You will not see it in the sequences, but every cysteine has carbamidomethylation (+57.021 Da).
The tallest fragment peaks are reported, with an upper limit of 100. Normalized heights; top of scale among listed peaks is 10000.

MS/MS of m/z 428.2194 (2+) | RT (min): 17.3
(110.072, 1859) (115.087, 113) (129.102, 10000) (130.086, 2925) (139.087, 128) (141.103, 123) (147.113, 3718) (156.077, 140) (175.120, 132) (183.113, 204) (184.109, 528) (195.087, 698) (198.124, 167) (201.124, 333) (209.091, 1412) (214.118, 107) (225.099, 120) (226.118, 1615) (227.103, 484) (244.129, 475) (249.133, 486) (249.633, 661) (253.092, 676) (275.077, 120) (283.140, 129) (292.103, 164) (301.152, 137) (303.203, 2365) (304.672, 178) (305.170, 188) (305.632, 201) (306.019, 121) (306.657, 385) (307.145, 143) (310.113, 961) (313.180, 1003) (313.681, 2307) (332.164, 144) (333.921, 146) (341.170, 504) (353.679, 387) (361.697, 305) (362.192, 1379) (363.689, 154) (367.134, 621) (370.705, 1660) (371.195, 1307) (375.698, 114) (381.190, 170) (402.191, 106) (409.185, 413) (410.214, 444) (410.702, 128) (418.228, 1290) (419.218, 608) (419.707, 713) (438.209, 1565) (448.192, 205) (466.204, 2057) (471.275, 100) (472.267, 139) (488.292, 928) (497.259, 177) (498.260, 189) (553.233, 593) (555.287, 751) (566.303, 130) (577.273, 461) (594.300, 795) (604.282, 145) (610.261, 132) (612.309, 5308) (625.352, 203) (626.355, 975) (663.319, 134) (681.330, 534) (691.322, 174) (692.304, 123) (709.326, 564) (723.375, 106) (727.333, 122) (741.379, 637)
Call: DKGHDGVK [99%]
Theoretical neutral mass: 854.4246 Da; Mass error: -0.4 ppm; Explained intensity: 70%; Cleavages seen: 7 of 7; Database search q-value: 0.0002; From protein: D-beta-hydroxybutyrate dehydrogenase, mitochondrial (BDH1, Q02338); Taxon: Homo sapiens; Stretches of unproven order: none
Peak identities:
147.113: y1
303.203: y3
418.228: y4
555.287: y5
612.309: y6
306.657: y6^2
370.705: y7^2
244.129: b2
301.152: b3
438.209: b4
553.233: b5
610.261: b6
305.632: b6^2
709.326: b7
129.102: y1-H2O
130.086: y1-NH3
594.300: y6-H2O
723.375: y7-NH3
361.697: y7-H2O^2
362.192: y7-NH3^2
226.118: b2-H2O
227.103: b2-NH3
283.140: b3-H2O
692.304: b7-NH3
410.214: a4
681.330: a7
419.218: p-H2O^2
419.707: p-NH3^2
195.087: internal GH
225.099: internal HD-CO
253.092: internal HD
310.113: internal GHD
367.134: internal GHDG
409.185: internal HDGV
110.072: imm(H)

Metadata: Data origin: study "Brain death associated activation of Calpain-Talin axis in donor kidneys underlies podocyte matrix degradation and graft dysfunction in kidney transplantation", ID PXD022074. Organism: Homo sapiens. Conditions of this sample: run type: fraction series; material: kidney cortex biopsy, pooled; fraction: gel slice 17. Cleavage enzyme: trypsin. The mass spectrometer was Q Exactive HF.